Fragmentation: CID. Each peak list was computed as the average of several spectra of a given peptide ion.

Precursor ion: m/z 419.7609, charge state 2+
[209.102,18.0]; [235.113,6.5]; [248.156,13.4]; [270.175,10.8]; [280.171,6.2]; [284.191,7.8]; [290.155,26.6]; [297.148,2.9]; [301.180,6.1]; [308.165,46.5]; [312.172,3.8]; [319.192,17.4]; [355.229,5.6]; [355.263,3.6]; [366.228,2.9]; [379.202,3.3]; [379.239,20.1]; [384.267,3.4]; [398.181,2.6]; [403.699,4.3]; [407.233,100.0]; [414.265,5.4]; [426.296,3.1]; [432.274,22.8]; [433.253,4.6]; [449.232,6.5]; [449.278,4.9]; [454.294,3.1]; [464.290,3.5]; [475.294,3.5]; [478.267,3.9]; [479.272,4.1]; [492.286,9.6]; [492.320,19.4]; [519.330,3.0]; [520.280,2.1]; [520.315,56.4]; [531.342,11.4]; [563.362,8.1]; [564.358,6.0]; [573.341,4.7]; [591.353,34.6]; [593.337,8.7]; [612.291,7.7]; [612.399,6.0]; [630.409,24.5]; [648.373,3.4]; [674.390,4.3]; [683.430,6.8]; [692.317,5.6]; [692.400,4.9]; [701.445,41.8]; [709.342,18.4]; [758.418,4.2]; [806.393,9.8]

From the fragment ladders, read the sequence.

Precursor m/z 419.7609 at 2+ works out to 837.507 Da neutral mass.

Take water plus a proton (19.018) as the start and read the y series from the C-terminus:
y2 248.156: +229.138 = a gap consistent with K + T
y3 319.192: +71.036 = A
y4 432.274: +113.082 = L/I
y5 531.342: +99.068 = V
y6 630.409: +99.067 = V
y7 701.445: +71.036 = A
Whole peptide (MH+) minus the last y ion: 137.07 = H

Stepping through the b ions from the N-terminus, beginning from a proton (1.007):
b2 209.102: +208.095 = a gap consistent with A + H
b3 308.165: +99.063 = V
b4 407.233: +99.068 = V
b5 520.315: +113.082 = L/I
b6 591.353: +71.038 = A
b7 692.400: +101.047 = T
From the last b ion up to MH+ less water: 128.10 = K

Peptide: HAVVIATK | calculated mass: 837.507 Da. The mass differences alone cannot distinguish L from I.

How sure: 99%
Peak assignments: 209.102 b2+ | 248.156 y2+ | 270.175 AVV internal | 280.171 a3+ | 284.191 VIA internal | 290.155 b3-H2O+ | 301.180 y3-H2O+ | 308.165 b3+ | 319.192 y3+ | 379.239 a4+ | 407.233 b4+ | 414.265 y4-H2O+ | 432.274 y4+ | 492.320 a5+ | 520.315 b5+ | 531.342 y5+ | 563.362 a6+ | 564.358 a6+ isotope | 573.341 b6-H2O+ | 591.353 b6+ | 612.399 y6-H2O+ | 630.409 y6+ | 674.390 b7-H2O+ | 683.430 y7-H2O+ | 692.400 b7+ | 701.445 y7+